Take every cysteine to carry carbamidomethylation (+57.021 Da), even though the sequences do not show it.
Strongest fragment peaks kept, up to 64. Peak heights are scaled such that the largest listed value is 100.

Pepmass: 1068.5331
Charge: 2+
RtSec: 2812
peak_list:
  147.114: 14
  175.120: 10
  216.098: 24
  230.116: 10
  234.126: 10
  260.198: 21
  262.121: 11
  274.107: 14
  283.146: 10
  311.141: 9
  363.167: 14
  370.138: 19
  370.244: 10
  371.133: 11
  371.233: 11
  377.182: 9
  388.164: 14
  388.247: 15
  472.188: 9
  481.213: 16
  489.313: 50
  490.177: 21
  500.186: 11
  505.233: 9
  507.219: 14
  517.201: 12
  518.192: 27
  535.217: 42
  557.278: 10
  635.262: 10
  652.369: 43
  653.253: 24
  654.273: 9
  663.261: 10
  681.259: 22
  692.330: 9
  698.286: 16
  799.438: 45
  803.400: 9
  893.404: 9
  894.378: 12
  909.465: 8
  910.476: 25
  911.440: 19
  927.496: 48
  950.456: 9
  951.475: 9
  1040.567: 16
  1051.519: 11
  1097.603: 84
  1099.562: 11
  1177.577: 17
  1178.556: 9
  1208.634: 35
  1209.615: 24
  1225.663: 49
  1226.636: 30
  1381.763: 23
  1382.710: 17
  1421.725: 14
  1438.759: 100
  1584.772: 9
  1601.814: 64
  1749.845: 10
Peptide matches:
1. GDTNFYGK(fo)QGIQFYTQLK [probable, 90%]
Mods: formylation on K8
Molecular formula: C98H142N24O30
Mass error: +9.0 ppm
Intensity explained: 59%
Cleavages seen: 11 of 17
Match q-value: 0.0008
From protein: Methylmalonate-semialdehyde/malonate-semialdehyde dehydrogenase [acylating], mitochondrial (ALDH6A1, Q02252)
Interpreted peaks: 1438.76 is y12, 1097.60 is y9, 1225.66 is y10, 927.50 is y7, 799.44 is y6, 652.37 is y5, 535.22 is b5, 1208.63 is y10-NH3, 518.19 is b5-NH3, 910.48 is y7-NH3, 216.10 is internal TN, 1381.76 is y11, 681.26 is b6-NH3, 260.20 is y2, 370.14 is b4-H2O, 698.29 is b6, 274.11 is b3, 363.17 is internal TNF, 507.22 is a5, 147.11 is y1, 517.20 is b5-H2O, 371.23 is y3-NH3, 262.12 is internal NF, 234.13 is internal NF-CO, 283.15 is internal FY-CO, 230.12 is internal TQ, 370.24 is y3-H2O, 377.18 is internal YGK(fo), 311.14 is internal FY

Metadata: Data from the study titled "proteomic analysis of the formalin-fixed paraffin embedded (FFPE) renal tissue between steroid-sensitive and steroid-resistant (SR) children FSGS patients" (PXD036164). Material from Homo sapiens was analysed. Pediatric focal segmental glomerulosclerosis patients were compared by steroid response to find proteins and pathways linked to steroid resistance. Formalin-fixed paraffin-embedded renal biopsies from steroid-sensitive and steroid-resistant patients were profiled by label-free LC-MS/MS proteomics. Recorded for this sample: material: kidney biopsy, formalin-fixed paraffin-embedded; clinical group: focal segmental glomerulosclerosis (children). Proteins were digested with trypsin. Mass spectrometer Q Exactive HF, fragmentation HCD.